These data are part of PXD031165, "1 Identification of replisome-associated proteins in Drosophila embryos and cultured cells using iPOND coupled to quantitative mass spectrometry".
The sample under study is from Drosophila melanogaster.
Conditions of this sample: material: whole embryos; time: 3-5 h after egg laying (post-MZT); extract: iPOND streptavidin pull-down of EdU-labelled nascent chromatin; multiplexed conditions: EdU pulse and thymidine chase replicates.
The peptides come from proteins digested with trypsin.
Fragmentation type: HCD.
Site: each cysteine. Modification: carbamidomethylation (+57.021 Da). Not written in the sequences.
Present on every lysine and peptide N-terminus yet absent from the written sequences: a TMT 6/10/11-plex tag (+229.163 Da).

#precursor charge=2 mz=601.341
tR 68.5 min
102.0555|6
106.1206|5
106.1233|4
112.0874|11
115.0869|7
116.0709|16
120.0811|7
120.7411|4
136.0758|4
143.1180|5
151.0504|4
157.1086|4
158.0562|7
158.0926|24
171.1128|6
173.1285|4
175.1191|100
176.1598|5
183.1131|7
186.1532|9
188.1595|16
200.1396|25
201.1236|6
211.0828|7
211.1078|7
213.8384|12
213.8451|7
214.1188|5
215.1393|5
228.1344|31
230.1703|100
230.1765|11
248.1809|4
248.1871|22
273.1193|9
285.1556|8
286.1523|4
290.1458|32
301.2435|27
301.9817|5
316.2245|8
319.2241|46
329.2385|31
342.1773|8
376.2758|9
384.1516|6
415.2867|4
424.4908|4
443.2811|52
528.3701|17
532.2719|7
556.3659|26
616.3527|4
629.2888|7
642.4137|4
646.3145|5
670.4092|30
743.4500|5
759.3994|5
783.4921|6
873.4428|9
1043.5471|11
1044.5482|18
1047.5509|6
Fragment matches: 102.0555 [imm. E], 112.0874 [imm. R-NH3], 157.1086 [y1-H2O], 158.0926 [y1-NH3], 175.1191 [y1], 200.1396 [int NI-CO], 228.1344 [int NI], 230.1703 [intact tag], 273.1193 [y2-NH3], 290.1458 [y2], 301.2435 [a1], 329.2385 [b1], 342.1773 [int NIN], 415.2867 [a2], 443.2811 [b2], 528.3701 [a3], 532.2719 [y4], 556.3659 [b3], 629.2888 [y5-NH3], 642.4137 [a4], 646.3145 [y5], 670.4092 [b4], 759.3994 [y6], 783.4921 [b5], 873.4428 [y7]
Call: VNINLEDR
ID confidence: 99%
Modifications: only the fixed ones
Calculated mass: 1200.6665 Da
Intensity explained: 64%
Bond coverage: 7 of 7
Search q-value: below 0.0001
From protein: Copper transport protein ATOX1 (Atox1, M9PD88)
Taxon: Drosophila melanogaster
Neutral mass: 1200.667 Da
Order not shown by the fragments: none